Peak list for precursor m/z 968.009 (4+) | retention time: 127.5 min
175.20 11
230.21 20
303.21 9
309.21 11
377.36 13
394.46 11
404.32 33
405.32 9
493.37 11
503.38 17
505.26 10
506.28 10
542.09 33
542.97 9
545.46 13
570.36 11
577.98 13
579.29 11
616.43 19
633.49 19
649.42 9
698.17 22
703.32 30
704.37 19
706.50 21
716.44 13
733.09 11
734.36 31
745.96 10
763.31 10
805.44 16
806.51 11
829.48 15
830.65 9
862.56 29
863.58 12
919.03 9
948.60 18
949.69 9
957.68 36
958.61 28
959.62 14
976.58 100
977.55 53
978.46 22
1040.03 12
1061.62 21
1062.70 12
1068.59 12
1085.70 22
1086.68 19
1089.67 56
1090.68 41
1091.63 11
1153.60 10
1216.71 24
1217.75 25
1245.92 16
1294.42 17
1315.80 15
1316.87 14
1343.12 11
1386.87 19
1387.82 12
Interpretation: [TMT6plex]-FGAGATAGNIPPPPPGC[Carbamidomethyl]PPNAAQLAVMQGANVLVTQR
Estimated confidence: firm
Alternative assignments: none in contention
Intensity explained: 57% | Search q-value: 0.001 | Protein's organism: Homo sapiens | Neutral mass: 3868.007 Da
Peak annotations:
b9: 976.58
b10: 1089.67
b9 13C: 977.55
b10 13C: 1090.68
y9: 957.68
y3: 404.32
b6: 734.36
b8: 862.56
y11: 1216.71
y10: 1085.70
a6: 706.50
b5: 633.49
y13: 1386.87
y5: 616.43
a9: 948.60
y4: 503.38
b7: 805.44
y7: 829.48
y12: 1315.80
y12 13C: 1316.87
b1: 377.36
b6-H2O: 716.44
b8 13C: 863.58
y13 13C: 1387.82
y1: 175.20
b3: 505.26
y7 13C: 830.65
y3 13C: 405.32
y2: 303.21

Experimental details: Sample source (organism): Homo sapiens. Proteins were proteolysed with trypsin. The instrument in this experiment was Orbitrap Fusion; ions were fragmented by HCD. MS2 resolution: low (0.5 m/z tolerance).